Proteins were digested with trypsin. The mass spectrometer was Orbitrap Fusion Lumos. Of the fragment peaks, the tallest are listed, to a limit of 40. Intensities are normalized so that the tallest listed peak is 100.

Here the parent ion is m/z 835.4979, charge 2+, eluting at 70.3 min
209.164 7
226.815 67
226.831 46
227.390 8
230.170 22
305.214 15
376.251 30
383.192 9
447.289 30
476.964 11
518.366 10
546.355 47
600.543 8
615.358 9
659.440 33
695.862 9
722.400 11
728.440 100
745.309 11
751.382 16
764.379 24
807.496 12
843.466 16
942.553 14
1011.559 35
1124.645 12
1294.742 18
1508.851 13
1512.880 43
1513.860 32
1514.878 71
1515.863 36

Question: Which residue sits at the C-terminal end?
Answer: Arginine, i.e. R.

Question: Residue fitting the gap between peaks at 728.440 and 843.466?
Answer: Measured gap 115.026 versus residue mass 115.027: a match to asparagine (N) with deamidation.

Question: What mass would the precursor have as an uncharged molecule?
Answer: 1668.981 Da, the result of (m/z minus 1.00728) times 2.

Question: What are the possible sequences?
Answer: (+304.21)-AAVLPAN(+0.98)LIQAQR (0.99)

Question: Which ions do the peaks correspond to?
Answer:
y(6)+ 728.440
b(3)+ 546.355
y(9)+ 1011.559
b(4)+ 659.440
b(1)+ 376.251
b(2)+ 447.289
y(12)+ 1294.742
y(7)+ 843.466
intact tag 305.214
b(7)+ 942.553
y(10)+ 1124.645
a(3)+ 518.366
y(5)+ 615.358

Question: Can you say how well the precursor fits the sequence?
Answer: The calculated m/z comes out at 835.4996, for an error of -2.1 ppm.

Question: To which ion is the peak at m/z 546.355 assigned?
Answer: The peak at m/z 546.355 is b(3)+: the first 3 residues (AAV), charge 1+.

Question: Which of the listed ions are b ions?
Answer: b1, b2, b3, b4 and b7.

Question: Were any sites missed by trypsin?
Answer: No.